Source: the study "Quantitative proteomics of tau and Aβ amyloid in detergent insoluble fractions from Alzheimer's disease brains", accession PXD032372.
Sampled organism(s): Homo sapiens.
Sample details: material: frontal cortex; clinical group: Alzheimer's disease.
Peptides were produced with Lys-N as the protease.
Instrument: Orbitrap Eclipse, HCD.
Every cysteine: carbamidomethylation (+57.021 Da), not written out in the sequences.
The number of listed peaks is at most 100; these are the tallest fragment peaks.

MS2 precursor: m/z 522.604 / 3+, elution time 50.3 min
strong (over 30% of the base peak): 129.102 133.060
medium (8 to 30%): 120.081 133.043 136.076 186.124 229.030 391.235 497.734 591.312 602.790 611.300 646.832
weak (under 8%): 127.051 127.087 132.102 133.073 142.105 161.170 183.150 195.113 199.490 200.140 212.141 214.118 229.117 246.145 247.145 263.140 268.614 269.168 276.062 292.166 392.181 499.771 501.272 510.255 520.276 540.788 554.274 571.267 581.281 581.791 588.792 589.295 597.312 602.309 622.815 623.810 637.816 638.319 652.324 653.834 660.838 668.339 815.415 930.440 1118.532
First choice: KYVEAKDCLNVLN [very strong, 99%]
PTMs: only the fixed ones
Bonds covered: 9 of 12
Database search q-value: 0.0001
Protein match: Prefoldin subunit 5 (PFDN5, Q99471)
Protein positions: 42-54
Fragment matches: 133.06 is y1, 246.15 is y2, 637.82 is y11++, 292.17 is b2, 391.24 is b3, 520.28 is b4, 591.31 is b5, 497.73 is b8++, 554.27 is b9++, 611.30 is b10++, 660.84 is b11++, 229.12 is y2-NH3, 602.79 is b10-NH3++, 652.32 is b11-NH3++, 186.12 is int(NV-CO), 200.14 is int(AK), 214.12 is int(NV), 263.14 is int(YV), 276.06 is int(DC), 392.18 is int(YVE), 133.04 is immonium C(cam), 136.08 is immonium Y